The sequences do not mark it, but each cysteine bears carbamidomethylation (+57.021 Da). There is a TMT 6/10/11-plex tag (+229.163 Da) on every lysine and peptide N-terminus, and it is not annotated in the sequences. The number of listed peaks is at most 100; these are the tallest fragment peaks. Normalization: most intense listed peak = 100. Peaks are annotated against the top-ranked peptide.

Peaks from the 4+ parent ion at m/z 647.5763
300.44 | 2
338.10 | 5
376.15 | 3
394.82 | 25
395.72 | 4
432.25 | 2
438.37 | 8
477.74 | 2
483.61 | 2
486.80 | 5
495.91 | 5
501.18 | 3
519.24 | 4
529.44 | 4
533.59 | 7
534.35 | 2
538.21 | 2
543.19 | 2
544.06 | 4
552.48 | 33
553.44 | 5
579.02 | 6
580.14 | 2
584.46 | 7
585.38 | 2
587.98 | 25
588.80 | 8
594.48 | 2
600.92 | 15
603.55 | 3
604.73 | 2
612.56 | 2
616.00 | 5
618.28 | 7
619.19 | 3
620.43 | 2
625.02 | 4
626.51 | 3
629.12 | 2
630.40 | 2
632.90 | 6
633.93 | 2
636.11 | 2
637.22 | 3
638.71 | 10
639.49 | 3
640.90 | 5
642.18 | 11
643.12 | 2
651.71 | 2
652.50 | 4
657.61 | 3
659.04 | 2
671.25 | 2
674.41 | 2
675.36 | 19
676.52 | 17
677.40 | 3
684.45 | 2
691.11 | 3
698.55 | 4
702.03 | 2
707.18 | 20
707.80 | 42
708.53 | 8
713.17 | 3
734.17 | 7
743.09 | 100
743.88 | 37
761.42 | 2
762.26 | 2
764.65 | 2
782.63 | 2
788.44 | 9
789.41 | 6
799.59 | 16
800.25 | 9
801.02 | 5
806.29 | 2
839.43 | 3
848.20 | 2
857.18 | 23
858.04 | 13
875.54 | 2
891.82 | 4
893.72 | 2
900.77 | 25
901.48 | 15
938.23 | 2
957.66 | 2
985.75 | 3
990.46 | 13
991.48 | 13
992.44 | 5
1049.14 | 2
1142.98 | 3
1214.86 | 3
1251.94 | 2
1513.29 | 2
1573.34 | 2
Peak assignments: 584.46 = y11^2; 642.18 = y12^2 +D; 707.80 = y13^2 +M; 743.09 = y14^2 +A; 799.59 = y15^2 +I; 857.18 = y16^2 +D; 900.77 = y17^2 +S; 600.92 = y17^3; 638.71 = y18^3 +L; 985.75 = y19^2 +G; 432.25 = b2 +MA; 519.24 = b3 +S; 618.28 = b4 +V; 675.36 = b5 +G; 788.44 = b6 +L; 394.82 = b6^2; 875.54 = b7 +S; 990.46 = b8 +D; 552.48 = b9^2 +I; 587.98 = b10^2 +A; 501.18 = b3-18; 619.19 = b4 13C; 789.41 = b6 13C
Leading candidate: MASVGLSDIAMDTTVTHATSHGR
Certainty: very high, 99%
Formula: C104[13C]4H180N31[15N]O37S2 | Theoretical neutral mass: 2586.2733 Da | Bonds covered: 11 of 22 | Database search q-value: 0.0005 | Protein: Basement membrane-specific heparan sulfate proteoglycan core protein (HSPG2, P98160) | Position in protein: 702-724 | Taxon: Homo sapiens | Residues whose order the peaks leave open: M1-A2, T13-R23

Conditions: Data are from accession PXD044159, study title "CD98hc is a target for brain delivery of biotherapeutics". The material is from Homo sapiens. Protein digestion was performed with trypsin. Run on Orbitrap Fusion, fragmented with CID. MS2 resolution: low (0.5 m/z tolerance).